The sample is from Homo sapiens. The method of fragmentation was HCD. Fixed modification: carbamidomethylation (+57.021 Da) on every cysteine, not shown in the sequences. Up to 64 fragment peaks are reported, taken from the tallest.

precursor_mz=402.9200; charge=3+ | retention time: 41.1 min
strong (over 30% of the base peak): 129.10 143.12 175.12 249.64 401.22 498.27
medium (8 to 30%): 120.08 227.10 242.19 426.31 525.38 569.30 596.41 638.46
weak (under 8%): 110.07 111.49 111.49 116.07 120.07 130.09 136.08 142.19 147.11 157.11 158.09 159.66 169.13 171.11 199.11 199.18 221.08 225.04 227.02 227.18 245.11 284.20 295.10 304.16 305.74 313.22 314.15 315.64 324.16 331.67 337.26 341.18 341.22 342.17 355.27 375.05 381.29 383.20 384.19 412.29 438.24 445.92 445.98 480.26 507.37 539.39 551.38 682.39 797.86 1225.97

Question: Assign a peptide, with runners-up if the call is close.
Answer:
  (ac)-KIKIIAPPER 90%

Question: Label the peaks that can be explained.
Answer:
y3 401.22
y4 498.27
y1 175.12
a1 143.12
y4^2 249.64
b4 525.38
IK internal 242.19
y5 569.30
KIIA internal 426.31
PE internal 227.10
b5 638.46
y3-17 384.19
b4-18 507.37
b2 284.20
b1 171.11
y6 682.39
IKI internal 355.27
y3-18 383.20
PPE internal 324.16
PE-28 internal 199.11
y4-18 480.26
b3 412.29
y2 304.16
II-28 internal 199.18
II internal 227.18
y1-18 157.11
y1-17 158.09

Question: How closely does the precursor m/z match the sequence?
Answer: The error is -9.4 ppm, given a calculated m/z of 402.9238.

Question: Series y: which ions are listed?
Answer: y1, y2, y3, y4, y5 and y6.

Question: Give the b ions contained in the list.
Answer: b1, b2, b3, b4 and b5.